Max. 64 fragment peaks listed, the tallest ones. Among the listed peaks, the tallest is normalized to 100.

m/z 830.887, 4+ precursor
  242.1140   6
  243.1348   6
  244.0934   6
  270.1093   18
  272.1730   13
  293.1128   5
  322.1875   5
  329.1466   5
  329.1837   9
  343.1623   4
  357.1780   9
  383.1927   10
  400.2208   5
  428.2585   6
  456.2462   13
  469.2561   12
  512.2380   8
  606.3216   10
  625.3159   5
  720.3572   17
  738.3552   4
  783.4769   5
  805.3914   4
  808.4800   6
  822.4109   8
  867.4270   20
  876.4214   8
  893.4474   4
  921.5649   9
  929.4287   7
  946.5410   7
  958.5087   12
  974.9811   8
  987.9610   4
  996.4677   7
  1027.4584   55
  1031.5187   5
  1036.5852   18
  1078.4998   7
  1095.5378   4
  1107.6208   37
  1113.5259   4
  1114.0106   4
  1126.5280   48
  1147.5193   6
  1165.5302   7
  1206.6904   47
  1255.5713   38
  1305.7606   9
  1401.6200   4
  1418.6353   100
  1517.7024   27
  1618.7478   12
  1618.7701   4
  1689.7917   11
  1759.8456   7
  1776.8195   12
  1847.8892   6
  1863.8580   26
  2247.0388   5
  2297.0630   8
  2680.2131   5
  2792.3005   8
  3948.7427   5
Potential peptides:
1) (carb)-KDLELGGHMASFQSSATVYEVC(cam)FNHFFR, 0.80
2) K(carb)DLELGGHMASFQSSATVYEVC(cam)FNHFFR, 0.05
These differ only in where the modification sits.
Measured neutral mass: 3319.519 Da
Fragment annotation, taking the likeliest candidate: 243.1348 -> internal-LE | 270.1093 -> b2-NH3 | 293.1128 -> internal-YE | 322.1875 -> y2 | 343.1623 -> y7+++ | 357.1780 -> internal-ELGG | 383.1927 -> b3-NH3 | 400.2208 -> b3 | 469.2561 -> y3 | 512.2380 -> b4-NH3 | 606.3216 -> y4 | 625.3159 -> b5-NH3 | 720.3572 -> y5 | 867.4270 -> y6 | 876.4214 -> b8-NH3 | 893.4474 -> b8 | 987.9610 -> y16-NH3++ | 996.4677 -> y16++ | 1027.4584 -> y7 | 1078.4998 -> b10-NH3 | 1095.5378 -> b10 | 1113.5259 -> y18++ | 1126.5280 -> y8 | 1165.5302 -> b11-NH3 | 1255.5713 -> y9 | 1401.6200 -> y10-NH3 | 1418.6353 -> y10 | 1517.7024 -> y11 | 1618.7478 -> y12 | 1689.7917 -> y13 | 1776.8195 -> y14 | 1863.8580 -> y15 | 2297.0630 -> y19 | 2792.3005 -> y24

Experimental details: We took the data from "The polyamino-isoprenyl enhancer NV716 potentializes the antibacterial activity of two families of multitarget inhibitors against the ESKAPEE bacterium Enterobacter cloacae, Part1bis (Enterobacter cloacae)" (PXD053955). Biological source: Enterobacter cloacae. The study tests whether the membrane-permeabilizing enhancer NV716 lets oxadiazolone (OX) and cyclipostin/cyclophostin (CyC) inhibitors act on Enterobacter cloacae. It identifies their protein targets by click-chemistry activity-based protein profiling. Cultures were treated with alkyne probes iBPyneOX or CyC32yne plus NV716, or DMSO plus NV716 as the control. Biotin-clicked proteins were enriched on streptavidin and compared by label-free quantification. Digestion: trypsin. MS instrument: Q Exactive Plus. Multiply charged fragments may be listed at their singly charged m/z, since the data were charge-deconvoluted.